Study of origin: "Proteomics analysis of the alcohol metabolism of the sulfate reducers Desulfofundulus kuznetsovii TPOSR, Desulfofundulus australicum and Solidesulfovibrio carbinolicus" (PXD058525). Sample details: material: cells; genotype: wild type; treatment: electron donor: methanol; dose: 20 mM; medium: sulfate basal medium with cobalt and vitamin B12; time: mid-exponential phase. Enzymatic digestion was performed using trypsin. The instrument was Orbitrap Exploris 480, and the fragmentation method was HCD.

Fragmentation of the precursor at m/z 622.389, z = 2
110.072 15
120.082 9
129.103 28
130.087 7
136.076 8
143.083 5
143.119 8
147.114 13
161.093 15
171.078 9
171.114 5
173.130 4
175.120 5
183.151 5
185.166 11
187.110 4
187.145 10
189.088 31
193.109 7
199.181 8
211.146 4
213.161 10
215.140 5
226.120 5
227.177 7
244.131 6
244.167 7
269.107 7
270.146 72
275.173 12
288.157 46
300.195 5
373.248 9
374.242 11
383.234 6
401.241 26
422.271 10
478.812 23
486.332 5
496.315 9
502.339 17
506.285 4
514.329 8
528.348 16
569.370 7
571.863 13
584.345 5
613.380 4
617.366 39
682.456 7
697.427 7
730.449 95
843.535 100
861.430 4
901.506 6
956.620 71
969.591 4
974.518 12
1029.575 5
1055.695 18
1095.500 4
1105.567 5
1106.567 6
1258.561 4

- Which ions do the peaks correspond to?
  * 147.114 = y1
* 275.173 = y3
* 374.242 = y4
* 502.339 = y5
* 617.366 = y6
* 730.449 = y7
* 843.535 = y8
* 422.271 = y8²⁺
* 956.620 = y9
* 478.812 = y9²⁺
* 1055.695 = y10
* 528.348 = y10²⁺
* 571.863 = y11²⁺
* 189.088 = b2
* 288.157 = b3
* 401.241 = b4
* 514.329 = b5
* 129.103 = y1-H2O
* 130.087 = y1-NH3
* 171.078 = b2-H2O
* 270.146 = b3-H2O
* 383.234 = b4-H2O
* 496.315 = b5-H2O
* 161.093 = a2
* 373.248 = a4
* 486.332 = a5
* 613.380 = precursor-H2O²⁺
* 185.166 = internal-VL-CO
* 187.110 = internal-SV
* 199.181 = internal-LL-CO
* 213.161 = internal-VL
* 227.177 = internal-LL
* 244.131 = internal-DK
* 300.195 = internal-SVL

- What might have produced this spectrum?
  1. TSVLLLDKVGAK, high, 99%

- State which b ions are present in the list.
  b2, b3, b4 and b5.

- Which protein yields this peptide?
  Uncharacterized protein (C3Y92_13510, A0A4P6HMC4, Solidesulfovibrio carbinolicus), residues 85 to 96.